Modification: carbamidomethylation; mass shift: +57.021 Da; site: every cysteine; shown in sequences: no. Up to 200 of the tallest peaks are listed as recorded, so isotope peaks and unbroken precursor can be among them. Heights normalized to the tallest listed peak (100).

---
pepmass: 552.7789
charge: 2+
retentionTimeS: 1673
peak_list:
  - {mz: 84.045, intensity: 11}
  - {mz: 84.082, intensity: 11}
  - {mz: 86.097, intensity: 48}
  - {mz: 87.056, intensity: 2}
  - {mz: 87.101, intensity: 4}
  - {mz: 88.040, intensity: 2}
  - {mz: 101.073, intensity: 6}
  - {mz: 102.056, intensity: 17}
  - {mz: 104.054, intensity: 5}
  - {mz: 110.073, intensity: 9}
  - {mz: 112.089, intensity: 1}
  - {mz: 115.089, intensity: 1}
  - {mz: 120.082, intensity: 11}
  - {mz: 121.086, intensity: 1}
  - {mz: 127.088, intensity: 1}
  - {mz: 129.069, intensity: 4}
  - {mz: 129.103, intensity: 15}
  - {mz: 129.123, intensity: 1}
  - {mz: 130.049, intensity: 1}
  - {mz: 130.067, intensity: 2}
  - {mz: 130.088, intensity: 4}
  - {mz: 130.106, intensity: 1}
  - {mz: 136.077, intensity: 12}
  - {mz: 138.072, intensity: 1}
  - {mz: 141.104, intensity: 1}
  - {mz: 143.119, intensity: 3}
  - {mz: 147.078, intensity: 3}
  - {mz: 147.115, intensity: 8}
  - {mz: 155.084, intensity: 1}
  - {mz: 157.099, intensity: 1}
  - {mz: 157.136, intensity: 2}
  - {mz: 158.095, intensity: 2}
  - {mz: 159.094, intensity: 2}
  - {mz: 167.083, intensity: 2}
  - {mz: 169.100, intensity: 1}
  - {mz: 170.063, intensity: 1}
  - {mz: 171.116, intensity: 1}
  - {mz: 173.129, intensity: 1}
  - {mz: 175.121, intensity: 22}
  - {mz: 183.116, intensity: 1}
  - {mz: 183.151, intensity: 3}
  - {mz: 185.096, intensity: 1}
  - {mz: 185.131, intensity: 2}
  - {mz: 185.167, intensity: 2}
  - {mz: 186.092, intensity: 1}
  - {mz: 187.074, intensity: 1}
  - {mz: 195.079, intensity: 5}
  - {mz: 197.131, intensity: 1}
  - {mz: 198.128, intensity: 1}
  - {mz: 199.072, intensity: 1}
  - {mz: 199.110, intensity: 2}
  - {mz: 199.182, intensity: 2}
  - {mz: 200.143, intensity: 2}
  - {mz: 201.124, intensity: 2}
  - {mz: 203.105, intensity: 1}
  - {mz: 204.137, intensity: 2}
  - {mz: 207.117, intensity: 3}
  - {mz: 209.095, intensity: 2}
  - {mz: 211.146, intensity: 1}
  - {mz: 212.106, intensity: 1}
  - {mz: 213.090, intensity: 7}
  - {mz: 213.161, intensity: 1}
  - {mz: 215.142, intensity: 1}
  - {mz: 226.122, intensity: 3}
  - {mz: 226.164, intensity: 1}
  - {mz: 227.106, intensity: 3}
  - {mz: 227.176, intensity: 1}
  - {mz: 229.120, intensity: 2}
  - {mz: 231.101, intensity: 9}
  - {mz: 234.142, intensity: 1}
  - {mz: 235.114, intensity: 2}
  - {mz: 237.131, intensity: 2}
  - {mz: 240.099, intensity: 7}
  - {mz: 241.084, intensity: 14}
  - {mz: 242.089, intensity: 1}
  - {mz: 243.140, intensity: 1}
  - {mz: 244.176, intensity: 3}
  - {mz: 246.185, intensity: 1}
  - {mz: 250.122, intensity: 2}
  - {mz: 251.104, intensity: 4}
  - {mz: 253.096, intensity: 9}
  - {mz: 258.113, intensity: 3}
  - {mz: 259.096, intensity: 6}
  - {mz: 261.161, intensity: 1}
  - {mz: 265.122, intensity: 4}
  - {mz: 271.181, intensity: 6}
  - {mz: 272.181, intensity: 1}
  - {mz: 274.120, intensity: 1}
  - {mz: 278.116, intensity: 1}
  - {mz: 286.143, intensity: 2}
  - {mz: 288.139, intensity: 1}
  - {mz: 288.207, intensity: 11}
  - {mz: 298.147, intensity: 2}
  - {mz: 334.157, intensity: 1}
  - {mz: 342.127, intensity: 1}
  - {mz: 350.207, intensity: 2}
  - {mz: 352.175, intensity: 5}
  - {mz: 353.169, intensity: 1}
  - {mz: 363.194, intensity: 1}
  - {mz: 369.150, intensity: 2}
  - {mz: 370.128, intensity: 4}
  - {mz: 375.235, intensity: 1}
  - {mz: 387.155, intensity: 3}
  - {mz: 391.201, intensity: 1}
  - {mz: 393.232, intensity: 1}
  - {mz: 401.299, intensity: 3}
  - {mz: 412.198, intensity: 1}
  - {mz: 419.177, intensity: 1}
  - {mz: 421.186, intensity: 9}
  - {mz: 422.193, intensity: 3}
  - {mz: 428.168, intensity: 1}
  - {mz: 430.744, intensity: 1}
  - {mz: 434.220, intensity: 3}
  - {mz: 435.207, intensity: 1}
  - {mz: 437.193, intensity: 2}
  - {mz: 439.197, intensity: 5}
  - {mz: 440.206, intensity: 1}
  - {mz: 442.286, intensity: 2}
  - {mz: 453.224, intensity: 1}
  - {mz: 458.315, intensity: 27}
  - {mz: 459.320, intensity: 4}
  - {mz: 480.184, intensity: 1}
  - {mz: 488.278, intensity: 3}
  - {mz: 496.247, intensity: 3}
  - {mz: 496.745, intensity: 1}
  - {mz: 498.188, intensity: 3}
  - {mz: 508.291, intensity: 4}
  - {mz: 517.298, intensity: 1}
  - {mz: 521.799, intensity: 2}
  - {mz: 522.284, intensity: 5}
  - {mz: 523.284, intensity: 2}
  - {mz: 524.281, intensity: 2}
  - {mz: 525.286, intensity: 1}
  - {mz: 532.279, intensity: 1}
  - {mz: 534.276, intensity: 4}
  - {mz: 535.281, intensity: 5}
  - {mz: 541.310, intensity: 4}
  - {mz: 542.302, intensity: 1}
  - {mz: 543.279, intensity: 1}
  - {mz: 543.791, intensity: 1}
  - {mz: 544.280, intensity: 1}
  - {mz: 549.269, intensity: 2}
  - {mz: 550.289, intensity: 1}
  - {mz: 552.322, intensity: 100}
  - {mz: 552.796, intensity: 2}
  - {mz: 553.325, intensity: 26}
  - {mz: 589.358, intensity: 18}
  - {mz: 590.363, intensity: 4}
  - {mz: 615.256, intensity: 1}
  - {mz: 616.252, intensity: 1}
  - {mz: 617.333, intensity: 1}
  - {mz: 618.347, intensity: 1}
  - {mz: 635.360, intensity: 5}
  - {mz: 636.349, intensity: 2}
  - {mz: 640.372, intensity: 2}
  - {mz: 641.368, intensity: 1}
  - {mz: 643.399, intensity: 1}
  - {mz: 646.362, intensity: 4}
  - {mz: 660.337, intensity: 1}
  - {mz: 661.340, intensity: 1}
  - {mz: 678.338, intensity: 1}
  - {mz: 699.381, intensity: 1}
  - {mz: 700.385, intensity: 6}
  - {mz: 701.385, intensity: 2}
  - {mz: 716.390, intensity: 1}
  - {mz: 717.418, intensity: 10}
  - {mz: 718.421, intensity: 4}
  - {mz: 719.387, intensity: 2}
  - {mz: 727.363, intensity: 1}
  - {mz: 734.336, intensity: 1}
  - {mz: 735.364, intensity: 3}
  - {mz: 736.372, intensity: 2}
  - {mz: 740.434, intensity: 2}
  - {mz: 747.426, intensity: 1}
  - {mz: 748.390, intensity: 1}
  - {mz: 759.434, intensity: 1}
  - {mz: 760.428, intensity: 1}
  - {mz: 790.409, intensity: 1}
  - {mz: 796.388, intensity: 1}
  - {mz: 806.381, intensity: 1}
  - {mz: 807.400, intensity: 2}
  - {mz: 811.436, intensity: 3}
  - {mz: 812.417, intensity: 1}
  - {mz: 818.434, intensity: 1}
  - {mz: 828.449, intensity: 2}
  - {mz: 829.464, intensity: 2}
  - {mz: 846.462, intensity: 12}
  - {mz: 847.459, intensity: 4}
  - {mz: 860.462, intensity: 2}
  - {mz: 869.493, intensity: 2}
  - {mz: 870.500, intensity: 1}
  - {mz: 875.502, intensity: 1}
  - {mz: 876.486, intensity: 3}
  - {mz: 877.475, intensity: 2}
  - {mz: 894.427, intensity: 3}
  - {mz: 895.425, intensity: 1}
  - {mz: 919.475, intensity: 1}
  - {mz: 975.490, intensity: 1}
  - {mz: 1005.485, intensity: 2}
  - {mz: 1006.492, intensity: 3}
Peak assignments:
ion	m/z
y1 +R	175.121
y2 +L	288.207
y4 +GL	458.315
y5 +M	589.358
y6 +Q	717.418
y7 +E	846.462
b2 +EE	259.096
y1-17	158.095
y2-17	271.181
y6-17	700.385
y7-18	828.449
b2-18	241.084
b3-18	370.128
b4-18	498.188
a1	102.056
a2	231.101
int. GL-28	143.119
int. GL	171.116
int. EQ-18	240.099
int. EQ	258.113
int. EEQ	387.155
E-18 immonium	84.045
L/I immonium	86.097
Q immonium	101.073
M immonium	104.054
R-17 immonium	112.089
L/I immonium+i	87.101
b2-18+i	242.089
y2-17+i	272.181
y4+i	459.320
y5+i	590.363
y6-17+i	701.385
y6+i	718.421
y7+i	847.459
Call: EEEQMGLLR (near certain, 99%)
Modified residues: none | Calculated monoisotopic mass: 1103.5281 Da | Mass error: +13.7 ppm | Backbone bonds with an ion: 6 of 8 | Observed mass: 1103.543 Da | Specificity: one end was not made by the enzyme

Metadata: The sample originates from Homo sapiens. Sample details: strain: HK-2; material: cells; treatment: sodium oxalate. The proteins underwent trypsin digestion. The fragmentation method was HCD, and the measurements were made on Q Exactive.